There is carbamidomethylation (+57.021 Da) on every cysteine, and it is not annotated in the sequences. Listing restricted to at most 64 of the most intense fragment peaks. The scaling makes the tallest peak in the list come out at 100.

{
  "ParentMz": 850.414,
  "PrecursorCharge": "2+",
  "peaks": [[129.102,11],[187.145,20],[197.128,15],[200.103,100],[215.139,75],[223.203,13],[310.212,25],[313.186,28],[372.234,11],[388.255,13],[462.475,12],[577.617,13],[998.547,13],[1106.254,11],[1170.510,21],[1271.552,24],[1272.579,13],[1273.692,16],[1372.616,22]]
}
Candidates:
1) ITITTSDEGYCALQK: good, 90%
Molecular formula: C72H118N18O27S; Share of listed intensity explained: 56%; Bond coverage: 5 of 14; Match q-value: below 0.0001; Taxon: Nitrososphaera viennensis; Precursor neutral mass: 1698.813 Da; Order taken from the database: I1-T2, S6-A12, L13-K15
Annotated peaks:
* 388.255 = y3
* 1170.510 = y10
* 1271.552 = y11
* 1372.616 = y12
* 215.139 = b2
* 129.102 = y1-H2O
* 197.128 = b2-H2O
* 310.212 = b3-H2O
* 187.145 = a2
* 313.186 = internal ALQ

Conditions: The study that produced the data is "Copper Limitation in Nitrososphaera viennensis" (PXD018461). The sample was prepared from Nitrososphaera viennensis EN76. Proteins were cut into peptides with trypsin. Spectrometer: Q Exactive Plus. Charge deconvolution was applied to those fragments whose charge was readable.